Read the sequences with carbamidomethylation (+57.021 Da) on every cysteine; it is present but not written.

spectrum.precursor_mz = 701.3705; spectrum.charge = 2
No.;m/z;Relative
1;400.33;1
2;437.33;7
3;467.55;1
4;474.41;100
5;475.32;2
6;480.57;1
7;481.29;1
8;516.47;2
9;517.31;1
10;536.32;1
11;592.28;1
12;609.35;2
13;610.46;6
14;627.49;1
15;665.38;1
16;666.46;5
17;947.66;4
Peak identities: no assignments
Top candidate: none found
Neutral mass: 1400.726 Da

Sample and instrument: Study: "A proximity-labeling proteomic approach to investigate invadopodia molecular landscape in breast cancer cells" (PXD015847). Species sampled: Homo sapiens. Experimental condition: strain: MDA-MB-231; material: cells; extract: avidin pulldown of biotinylated proteins. Digestion protease: trypsin. MS instrument: LTQ Orbitrap Velos. Fragment m/z values are accurate only to about 0.5.